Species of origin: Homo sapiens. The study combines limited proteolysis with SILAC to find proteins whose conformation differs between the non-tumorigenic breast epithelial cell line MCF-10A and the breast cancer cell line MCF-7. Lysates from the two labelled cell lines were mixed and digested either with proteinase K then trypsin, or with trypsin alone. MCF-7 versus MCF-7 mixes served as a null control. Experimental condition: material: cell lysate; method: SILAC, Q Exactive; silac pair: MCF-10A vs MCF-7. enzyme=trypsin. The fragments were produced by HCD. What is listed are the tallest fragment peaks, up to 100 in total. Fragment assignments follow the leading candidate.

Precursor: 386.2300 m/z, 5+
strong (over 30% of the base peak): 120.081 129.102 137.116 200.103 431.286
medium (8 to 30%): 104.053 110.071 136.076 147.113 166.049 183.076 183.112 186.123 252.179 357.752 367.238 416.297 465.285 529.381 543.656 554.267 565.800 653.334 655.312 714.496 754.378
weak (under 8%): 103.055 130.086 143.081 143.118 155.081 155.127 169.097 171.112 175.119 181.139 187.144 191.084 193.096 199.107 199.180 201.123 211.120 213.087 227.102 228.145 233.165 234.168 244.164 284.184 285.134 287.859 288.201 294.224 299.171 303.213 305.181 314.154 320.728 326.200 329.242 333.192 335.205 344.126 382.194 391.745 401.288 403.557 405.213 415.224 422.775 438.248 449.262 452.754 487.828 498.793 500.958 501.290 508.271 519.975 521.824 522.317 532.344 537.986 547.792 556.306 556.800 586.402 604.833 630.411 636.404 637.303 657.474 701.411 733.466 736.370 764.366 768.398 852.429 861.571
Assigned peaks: 147.113 [y1], 303.213 [y2], 416.297 [y3], 529.381 [y4], 657.474 [y5], 329.242 [y5^2], 714.496 [y6], 357.752 [y6^2], 861.571 [y7], 431.286 [y7^2], 287.859 [y7^3], 487.828 [y8^2], 701.411 [y13^2], 519.975 [y14^3], 543.656 [y15^3], 200.103 [b2], 299.171 [b3], 852.429 [b9], 129.102 [y1-H2O], 130.086 [y1-NH3], 320.728 [y5-NH3^2], 422.775 [y7-NH3^2], 183.076 [b2-NH3], 143.118 [internal VA-CO], 155.081 [internal PG], 171.112 [internal VA], 186.123 [internal GK], 228.145 [internal AR], 333.192 [internal FGK], 120.081 [imm(F)]
Likeliest peptide: AQVARPGGDTIFGKIIRK 99%
Mods: none; Calculated mass: 1926.1163 Da; Explained intensity: 53%; Protein's organism: Homo sapiens; Neutral mass: 1926.114 Da